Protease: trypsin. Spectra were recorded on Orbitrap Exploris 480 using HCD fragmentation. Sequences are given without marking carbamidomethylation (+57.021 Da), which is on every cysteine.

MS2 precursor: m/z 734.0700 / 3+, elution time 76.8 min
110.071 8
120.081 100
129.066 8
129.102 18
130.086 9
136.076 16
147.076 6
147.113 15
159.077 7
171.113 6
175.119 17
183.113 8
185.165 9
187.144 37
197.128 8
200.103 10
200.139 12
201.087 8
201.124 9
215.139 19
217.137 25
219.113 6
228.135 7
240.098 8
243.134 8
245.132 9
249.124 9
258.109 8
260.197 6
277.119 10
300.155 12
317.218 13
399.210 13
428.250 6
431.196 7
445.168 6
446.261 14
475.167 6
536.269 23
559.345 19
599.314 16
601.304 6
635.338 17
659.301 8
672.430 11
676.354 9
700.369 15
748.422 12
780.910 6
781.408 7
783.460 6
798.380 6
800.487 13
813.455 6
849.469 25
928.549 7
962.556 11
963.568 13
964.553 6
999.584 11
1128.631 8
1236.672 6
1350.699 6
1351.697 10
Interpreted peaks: 147.113: y1 +K; 260.197: y2 +L; 317.218: y3 +G; 446.261: y4 +E; 559.345: y5 +I; 672.430: y6 +I; 800.487: y7 +Q; 928.549: y8 +Q; 999.584: y9 +A; 1128.631: y10 +E; 245.132: b2 +ML; 431.196: b4 +GE; 601.304: b6 +IG; 700.369: b7 +V; 813.455: b8 +L; 129.102: y1-H2O; 130.086: y1-NH3; 428.250: y4-H2O; 783.460: y7-NH3; 635.338: y12-NH3^2; 217.137: a2; 300.155: int(LGE)
Call: MLGEIGVLTSAEAQQIIEGLK (99%)
Mods: none; Chemical formula: C96H166N24O32S; Calculated mass: 2199.1821 Da; Explained intensity: 32%; Bonds covered: 15 of 20; Precursor neutral mass: 2199.188 Da